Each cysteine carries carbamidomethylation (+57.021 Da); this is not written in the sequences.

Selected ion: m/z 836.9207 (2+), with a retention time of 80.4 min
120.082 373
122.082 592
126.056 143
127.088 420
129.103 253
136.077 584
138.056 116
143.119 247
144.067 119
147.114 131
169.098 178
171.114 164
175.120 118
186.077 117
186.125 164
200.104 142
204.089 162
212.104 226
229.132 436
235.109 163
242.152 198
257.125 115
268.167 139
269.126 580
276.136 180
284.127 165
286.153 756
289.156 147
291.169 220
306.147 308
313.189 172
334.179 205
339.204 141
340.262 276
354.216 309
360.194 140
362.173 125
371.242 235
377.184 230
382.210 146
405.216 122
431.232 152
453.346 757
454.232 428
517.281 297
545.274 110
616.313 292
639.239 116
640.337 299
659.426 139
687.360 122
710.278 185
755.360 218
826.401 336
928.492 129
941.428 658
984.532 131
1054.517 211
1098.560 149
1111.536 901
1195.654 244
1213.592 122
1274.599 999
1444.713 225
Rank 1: GK(+43.01)GIYGLDADSVYGSK
ID confidence: 90%
Error: +9.8 ppm; Backbone bonds with an ion: 12 of 15; From protein: Apolipophorin, putative (IscW_ISCW004529, B7PH05); Protein positions: 455-470; Observed mass: 1671.827 Da
Peak assignments: 147.114 y1; 291.169 y3; 454.232 y4; 640.337 y6; 755.360 y7; 826.401 y8; 941.428 y9; 1054.517 y10; 1111.536 y11; 1274.599 y12; 1444.713 y14; 229.132 b2; 286.153 b3; 129.103 y1-H2O; 212.104 b2-NH3; 269.126 b3-NH3; 382.210 b4-NH3; 545.274 b5-NH3; 143.119 int(GI-CO); 171.114 int(GI); 334.179 int(GIY); 136.077 immonium Y

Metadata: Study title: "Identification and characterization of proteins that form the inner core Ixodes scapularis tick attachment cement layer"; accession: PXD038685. Species listed for the study: Ixodes scapularis and Oryctolagus cuniculus. Sample conditions: extract: urea protein extract, trypsin digest. The peptides result from digestion with trypsin. The measurements were made on Q Exactive HF.